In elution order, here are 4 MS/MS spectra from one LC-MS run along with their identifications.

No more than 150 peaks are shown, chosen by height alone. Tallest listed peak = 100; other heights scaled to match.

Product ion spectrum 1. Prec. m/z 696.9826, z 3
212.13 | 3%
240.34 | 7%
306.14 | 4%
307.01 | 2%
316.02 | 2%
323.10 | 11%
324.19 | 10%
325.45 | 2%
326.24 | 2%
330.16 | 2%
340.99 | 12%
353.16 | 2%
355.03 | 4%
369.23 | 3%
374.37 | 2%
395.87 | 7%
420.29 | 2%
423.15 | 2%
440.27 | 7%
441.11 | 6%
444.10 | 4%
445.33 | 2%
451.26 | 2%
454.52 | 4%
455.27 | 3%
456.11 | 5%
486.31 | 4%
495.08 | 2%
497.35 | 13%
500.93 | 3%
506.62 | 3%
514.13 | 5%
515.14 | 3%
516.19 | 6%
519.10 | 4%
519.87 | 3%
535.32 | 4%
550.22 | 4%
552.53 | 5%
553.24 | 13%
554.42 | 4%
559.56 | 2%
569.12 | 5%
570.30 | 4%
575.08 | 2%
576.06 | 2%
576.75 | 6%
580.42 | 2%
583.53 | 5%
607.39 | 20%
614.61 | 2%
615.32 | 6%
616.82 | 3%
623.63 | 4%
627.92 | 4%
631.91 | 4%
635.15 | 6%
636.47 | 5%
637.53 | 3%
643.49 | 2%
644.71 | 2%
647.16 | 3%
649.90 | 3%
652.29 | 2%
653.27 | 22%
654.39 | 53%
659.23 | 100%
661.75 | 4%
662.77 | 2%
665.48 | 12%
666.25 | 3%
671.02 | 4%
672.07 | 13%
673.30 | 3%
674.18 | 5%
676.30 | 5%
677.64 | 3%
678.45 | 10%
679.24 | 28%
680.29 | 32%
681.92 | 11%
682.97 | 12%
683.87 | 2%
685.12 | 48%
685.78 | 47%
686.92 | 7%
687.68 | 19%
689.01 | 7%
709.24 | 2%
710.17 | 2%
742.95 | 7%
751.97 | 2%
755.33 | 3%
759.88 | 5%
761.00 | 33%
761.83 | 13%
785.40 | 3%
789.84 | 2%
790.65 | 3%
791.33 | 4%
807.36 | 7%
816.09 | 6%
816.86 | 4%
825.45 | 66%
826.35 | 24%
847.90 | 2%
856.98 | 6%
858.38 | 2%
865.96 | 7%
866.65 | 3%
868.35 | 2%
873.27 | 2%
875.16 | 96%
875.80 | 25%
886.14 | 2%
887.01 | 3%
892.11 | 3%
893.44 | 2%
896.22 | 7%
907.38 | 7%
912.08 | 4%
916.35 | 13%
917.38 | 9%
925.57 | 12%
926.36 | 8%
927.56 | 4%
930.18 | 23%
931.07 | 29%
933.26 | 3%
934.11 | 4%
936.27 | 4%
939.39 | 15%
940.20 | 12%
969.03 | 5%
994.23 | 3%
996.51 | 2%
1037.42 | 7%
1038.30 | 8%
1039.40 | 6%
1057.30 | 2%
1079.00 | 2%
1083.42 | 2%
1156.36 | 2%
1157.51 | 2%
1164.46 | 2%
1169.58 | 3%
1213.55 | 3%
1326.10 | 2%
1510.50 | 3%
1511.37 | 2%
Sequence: NPEVEFC[Carbamidomethyl]GYTTTHPSESK[Label:13C(6)] (very strong)
Assigned peaks: b2 (212.13) | b3-H2O (323.10) | b3 (340.99) | y3 (369.23) | b4 (440.27) | y9++ (497.35) | y5 (553.24) | y5 iso1 (554.42) | y11++ (607.39) | y17+++ (659.23) | y12-H2O++ (678.45) | y12++ (687.68) | y13++ (761.00) | y7 (791.33) | y14++ (825.45) | y15++ (875.16) | b8-NH3 or b16-H2O++ (916.35) | b16++ (925.57) | y16++ (939.39) | y11 (1213.55)

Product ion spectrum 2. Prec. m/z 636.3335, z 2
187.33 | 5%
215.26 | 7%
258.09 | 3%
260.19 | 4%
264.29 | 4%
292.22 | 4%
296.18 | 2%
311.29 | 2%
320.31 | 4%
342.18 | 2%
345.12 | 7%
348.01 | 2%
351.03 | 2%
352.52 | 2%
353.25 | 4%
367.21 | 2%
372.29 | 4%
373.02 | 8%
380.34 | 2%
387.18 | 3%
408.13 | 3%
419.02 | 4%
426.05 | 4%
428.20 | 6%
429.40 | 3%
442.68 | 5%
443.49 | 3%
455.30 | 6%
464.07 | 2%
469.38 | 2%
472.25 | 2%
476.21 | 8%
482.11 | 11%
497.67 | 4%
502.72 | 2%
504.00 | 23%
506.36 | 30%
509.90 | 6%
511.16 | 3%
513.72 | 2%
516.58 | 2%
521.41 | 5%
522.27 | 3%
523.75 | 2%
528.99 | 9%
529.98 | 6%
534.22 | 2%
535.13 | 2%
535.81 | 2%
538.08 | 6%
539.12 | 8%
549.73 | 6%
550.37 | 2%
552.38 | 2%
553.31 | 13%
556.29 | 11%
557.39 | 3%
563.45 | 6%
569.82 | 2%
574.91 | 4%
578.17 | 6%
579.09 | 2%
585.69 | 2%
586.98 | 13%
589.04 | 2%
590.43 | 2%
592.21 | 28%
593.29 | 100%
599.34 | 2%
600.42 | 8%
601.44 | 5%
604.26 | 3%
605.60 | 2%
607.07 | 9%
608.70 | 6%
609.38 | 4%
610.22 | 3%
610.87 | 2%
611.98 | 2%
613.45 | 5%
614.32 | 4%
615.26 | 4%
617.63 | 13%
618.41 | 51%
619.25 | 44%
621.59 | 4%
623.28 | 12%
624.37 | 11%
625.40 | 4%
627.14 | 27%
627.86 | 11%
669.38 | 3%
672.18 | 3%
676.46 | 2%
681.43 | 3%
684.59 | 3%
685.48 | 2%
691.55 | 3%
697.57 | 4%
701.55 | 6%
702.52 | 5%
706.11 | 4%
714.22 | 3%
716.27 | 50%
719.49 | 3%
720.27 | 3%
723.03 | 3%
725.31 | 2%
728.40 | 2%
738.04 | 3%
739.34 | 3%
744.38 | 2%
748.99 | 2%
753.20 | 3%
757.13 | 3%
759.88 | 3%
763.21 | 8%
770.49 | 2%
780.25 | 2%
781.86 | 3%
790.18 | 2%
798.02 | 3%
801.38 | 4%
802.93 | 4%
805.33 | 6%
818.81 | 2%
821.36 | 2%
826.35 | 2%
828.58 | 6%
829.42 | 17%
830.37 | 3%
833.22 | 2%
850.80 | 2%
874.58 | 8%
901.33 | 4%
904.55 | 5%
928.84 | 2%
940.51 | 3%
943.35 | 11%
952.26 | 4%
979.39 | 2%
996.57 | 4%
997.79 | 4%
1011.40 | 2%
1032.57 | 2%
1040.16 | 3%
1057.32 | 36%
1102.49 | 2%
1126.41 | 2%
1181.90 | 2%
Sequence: TLNNLYAEAEK[Label:13C(6)] (very strong)
Assigned peaks: y3 (353.25) | b4-NH3 (426.05) | y4 (482.11) | b5-NH3 (539.12) | y5 (553.31) | b5 (556.29) | b5 iso1 (557.39) | prec-H2O++ (627.14) | y6 (716.27) | y7 (829.42) | y7 iso1 (830.37) | b8-H2O (901.33) | y8 (943.35) | y9 (1057.32)

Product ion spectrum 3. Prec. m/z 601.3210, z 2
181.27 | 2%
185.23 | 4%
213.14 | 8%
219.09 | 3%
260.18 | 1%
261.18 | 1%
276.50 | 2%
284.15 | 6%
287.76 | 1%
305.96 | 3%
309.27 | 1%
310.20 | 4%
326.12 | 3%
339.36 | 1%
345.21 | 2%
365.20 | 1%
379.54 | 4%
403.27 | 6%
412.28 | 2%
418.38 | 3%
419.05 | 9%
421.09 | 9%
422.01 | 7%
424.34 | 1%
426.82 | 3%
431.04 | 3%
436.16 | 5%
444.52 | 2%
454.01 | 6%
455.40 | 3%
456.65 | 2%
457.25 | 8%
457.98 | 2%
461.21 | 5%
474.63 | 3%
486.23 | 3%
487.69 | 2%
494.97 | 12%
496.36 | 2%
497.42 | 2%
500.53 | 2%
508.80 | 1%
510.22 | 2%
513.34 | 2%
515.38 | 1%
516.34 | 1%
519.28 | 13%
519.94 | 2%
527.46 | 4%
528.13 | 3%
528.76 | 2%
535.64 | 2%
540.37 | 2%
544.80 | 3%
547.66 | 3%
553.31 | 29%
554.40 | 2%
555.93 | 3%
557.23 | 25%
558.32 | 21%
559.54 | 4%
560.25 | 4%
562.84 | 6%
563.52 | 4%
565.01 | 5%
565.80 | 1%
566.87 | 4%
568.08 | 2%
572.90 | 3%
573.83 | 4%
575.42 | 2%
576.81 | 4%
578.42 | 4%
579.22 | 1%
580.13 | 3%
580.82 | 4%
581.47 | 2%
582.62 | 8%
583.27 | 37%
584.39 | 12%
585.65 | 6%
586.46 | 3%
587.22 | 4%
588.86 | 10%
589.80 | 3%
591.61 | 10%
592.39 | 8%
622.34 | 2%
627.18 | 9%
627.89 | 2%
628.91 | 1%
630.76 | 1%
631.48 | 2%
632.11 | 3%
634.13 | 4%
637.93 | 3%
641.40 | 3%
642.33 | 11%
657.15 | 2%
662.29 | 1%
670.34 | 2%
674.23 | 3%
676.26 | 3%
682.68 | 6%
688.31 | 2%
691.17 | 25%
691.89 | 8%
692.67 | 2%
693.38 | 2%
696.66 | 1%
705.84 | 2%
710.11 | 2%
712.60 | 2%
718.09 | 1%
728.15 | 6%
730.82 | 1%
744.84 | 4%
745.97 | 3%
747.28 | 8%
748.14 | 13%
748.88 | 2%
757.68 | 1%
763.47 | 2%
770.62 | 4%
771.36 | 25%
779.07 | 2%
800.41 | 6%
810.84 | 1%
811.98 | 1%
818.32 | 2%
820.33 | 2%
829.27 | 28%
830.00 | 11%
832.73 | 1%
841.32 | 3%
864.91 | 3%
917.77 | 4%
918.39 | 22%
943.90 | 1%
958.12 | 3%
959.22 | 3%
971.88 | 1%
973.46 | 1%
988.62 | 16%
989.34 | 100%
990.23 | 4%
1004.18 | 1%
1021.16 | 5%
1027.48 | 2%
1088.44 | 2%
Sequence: IVAFENAFER[Label:13C(6)] (very strong)
Assigned peaks: a2 (185.23) | b2 (213.14) | b3 (284.15) | y2 (310.20) | a4 (403.27) | y3 (457.25) | y4-H2O (510.22) | y4 (528.13) | b5 (560.25) | y5 (642.33) | b6 (674.23) | y6 (771.36) | y7 (918.39) | y8 (989.34) | y8 iso1 (990.23) | y9 (1088.44)

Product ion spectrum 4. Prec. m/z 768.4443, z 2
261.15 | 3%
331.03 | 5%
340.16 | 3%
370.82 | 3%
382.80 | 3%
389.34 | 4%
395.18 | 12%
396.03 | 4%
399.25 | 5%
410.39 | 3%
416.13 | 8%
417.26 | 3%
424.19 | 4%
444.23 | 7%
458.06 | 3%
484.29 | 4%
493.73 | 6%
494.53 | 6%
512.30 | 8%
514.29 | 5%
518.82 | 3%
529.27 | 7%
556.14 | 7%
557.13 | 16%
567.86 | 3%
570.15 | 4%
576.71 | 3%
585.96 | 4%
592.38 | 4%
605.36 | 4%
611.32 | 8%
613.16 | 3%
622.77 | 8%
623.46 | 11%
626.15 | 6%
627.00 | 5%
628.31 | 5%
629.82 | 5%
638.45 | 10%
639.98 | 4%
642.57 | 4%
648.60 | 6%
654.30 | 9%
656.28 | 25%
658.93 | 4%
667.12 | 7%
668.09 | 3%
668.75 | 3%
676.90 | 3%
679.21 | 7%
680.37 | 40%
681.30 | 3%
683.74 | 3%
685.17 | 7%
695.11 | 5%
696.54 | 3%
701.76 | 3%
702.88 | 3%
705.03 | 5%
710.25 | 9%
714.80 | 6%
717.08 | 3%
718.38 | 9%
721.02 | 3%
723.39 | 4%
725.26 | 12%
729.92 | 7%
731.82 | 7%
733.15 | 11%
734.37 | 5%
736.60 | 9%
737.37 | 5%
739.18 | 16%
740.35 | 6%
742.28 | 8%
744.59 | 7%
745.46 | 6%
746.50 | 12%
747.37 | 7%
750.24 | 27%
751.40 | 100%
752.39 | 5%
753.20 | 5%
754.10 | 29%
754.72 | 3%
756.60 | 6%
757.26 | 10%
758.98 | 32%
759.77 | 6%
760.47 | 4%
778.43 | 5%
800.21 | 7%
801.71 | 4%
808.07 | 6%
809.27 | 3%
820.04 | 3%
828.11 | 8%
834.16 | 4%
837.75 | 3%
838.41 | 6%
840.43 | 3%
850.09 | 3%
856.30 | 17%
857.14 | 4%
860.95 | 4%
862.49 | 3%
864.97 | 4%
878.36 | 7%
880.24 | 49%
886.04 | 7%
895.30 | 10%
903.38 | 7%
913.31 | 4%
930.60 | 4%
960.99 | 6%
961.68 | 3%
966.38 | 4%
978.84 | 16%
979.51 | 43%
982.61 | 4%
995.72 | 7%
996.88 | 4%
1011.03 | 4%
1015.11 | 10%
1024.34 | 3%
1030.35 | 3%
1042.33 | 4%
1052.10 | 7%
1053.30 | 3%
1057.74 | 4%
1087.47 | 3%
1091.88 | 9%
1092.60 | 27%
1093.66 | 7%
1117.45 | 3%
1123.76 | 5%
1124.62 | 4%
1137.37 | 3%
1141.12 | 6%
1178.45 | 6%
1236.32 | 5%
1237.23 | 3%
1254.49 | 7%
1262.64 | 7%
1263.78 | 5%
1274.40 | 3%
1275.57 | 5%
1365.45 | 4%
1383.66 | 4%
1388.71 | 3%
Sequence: WSGLLVTVGEVLEK[Label:13C(6)] (very strong)
Assigned peaks: b3 (331.03) | y3 (395.18) | y3 iso1 (396.03) | a4 (416.13) | b4 (444.23) | a5 (529.27) | b5 (557.13) | y12-H2O++ (622.77) | y5 (623.46) | a6 (628.31) | b6-H2O (638.45) | b6 (656.28) | y6 (680.37) | y6 iso1 (681.30) | b7 (757.26) | prec-H2O++ (758.98) | b8-H2O (838.41) | b8 (856.30) | b8 iso1 (857.14) | y8 (880.24) | b9-H2O (895.30) | y9 (979.51) | y10 (1092.60) | y10 iso1 (1093.66) | y12 (1262.64) | y12 iso1 (1263.78) | b13 (1383.66)

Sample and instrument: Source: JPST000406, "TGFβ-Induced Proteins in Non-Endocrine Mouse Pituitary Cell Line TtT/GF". Biological source: Mus musculus. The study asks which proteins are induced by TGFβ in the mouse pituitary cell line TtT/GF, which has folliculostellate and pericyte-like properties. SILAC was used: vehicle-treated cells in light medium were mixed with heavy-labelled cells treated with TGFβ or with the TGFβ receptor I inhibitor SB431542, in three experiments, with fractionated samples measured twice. The sample: strain: TtT/GF; material: cultured cells; silac mix: vehicle (light) and TGFβ (heavy); fraction: fraction 5. Digestion enzyme: trypsin. Instrument of acquisition: LTQ Orbitrap. Fragments were measured at unit resolution, so match them within 0.5 m/z.